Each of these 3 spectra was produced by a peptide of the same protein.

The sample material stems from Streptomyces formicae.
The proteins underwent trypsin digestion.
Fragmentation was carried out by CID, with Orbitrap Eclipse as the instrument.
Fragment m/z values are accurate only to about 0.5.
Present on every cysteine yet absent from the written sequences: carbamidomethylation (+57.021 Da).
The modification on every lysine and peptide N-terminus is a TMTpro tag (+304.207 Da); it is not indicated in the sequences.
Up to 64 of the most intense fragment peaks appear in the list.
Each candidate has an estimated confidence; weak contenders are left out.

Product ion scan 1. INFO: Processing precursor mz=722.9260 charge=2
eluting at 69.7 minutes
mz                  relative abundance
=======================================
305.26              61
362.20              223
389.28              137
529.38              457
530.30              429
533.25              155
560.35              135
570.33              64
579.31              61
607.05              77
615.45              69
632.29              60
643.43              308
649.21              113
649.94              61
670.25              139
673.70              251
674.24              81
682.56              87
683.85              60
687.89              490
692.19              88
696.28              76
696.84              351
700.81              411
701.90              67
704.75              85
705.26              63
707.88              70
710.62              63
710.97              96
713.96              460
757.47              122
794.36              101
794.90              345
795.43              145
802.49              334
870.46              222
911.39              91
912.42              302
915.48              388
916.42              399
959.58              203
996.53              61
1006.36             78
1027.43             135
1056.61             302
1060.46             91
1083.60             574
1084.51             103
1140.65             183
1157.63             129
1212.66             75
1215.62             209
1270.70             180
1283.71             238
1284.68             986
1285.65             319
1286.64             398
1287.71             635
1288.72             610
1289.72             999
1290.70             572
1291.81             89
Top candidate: GPALGGIGETLR
Reliability: confident, 99%
Fragment matches: 362.20 is b1+; 389.28 is y3+; 533.25 is y11-H2O++; 615.45 is a4+; 643.43 is b4+; 713.96 is parent-H2O++; 757.47 is b6+; 802.49 is y8+; 870.46 is b7+; 915.48 is y9+; 1056.61 is b9+; 1083.60 is y11+; 1084.51 is y11+ iso1; 1157.63 is b10+; 1270.70 is b11+

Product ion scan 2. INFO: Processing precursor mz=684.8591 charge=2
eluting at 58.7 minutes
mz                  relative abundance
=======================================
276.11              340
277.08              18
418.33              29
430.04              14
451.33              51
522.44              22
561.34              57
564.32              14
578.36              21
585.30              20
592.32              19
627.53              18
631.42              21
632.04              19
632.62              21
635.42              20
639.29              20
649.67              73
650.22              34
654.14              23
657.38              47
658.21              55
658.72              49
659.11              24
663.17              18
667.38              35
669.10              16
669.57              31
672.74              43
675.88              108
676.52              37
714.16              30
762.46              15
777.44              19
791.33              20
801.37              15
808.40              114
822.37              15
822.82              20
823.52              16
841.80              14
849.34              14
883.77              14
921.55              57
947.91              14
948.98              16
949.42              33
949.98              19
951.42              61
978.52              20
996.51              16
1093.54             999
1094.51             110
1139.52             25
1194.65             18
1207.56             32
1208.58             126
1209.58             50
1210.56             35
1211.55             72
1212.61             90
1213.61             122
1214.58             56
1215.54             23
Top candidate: LCTELGDTR
Reliability: confident, 99%
Fragment matches: 276.11 is y2+; 418.33 is b1+; 561.34 is y5+; 578.36 is b2+; 675.88 is parent-H2O++; 791.33 is y7+; 808.40 is b4+; 921.55 is b5+; 951.42 is y8+; 978.52 is b6+; 1093.54 is b7+; 1094.51 is b7+ iso1

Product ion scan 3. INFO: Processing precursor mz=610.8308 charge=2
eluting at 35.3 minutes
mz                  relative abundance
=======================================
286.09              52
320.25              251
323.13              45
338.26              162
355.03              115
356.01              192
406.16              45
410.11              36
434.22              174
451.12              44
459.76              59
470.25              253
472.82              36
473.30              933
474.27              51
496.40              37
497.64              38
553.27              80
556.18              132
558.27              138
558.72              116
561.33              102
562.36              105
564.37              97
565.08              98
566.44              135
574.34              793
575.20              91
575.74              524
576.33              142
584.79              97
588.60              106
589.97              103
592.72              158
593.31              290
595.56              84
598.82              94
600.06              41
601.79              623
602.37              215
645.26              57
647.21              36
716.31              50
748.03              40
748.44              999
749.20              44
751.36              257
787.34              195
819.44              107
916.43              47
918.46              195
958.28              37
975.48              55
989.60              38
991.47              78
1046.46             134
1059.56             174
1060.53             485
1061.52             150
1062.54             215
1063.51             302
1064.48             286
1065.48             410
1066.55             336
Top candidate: EAAGDAVGAR
Reliability: confident, 99%
Fragment matches: 323.13 is y7++; 406.16 is a1+; 434.22 is b1+; 473.30 is y5+; 474.27 is y5+ iso1; 558.27 is b3-H2O+; 576.33 is b3+; 601.79 is parent-H2O++; 645.26 is y7+; 716.31 is y8+; 748.44 is b5+; 787.34 is y9+; 819.44 is b6+; 918.46 is b7+; 975.48 is b8+; 1046.46 is b9+

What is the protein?
Regulatory protein (KY5_0473c, A0A291Q180).

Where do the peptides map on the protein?
GPALGGIGETLR (158-169), LCTELGDTR (788-796), EAAGDAVGAR (1010-1019).

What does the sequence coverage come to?
That is 31 of 1042 residues, so 3%.